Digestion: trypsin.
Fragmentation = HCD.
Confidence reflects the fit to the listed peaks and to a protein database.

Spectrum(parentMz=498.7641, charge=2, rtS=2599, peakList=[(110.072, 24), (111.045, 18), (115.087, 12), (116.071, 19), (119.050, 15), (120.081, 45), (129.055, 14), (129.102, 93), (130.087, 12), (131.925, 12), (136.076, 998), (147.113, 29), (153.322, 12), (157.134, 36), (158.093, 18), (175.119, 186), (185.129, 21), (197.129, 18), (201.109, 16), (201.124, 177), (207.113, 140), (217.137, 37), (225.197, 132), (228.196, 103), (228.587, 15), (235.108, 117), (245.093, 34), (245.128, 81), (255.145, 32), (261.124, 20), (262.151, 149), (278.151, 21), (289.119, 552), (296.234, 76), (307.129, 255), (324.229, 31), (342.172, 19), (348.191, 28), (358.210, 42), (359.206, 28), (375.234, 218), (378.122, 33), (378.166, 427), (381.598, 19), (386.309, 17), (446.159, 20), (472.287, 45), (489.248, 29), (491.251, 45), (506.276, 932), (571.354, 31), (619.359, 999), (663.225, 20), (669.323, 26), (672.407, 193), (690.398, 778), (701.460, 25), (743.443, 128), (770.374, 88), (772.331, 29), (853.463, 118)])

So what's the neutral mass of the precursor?
The m/z less the proton mass (1.00728), all multiplied by 2, is 995.514 Da.

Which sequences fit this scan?
- (ac)-TYAIMISR - 99%

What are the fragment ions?
116.071  a1
136.076  immonium Y
157.134  int AI-CO
158.093  y1-NH3
175.119  y1
185.129  int AI
201.124  int IS
207.113  int YA-CO
235.108  int YA
245.128  y2-NH3
262.151  y2
289.119  b2-H2O
307.129  b2
348.191  int YAI
358.210  y3-NH3
375.234  y3
378.166  b3
489.248  y4-NH3
491.251  b4
506.276  y4
619.359  y5
690.398  y6
853.463  y7

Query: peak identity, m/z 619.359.
That peak, m/z 619.359, is y5: the last 5 residues (IMISR), charge 1+.

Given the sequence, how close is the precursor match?
The calculated m/z equals 498.7628; accordingly, the error equals +2.7 ppm.

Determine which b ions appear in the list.
b2, b3 and b4.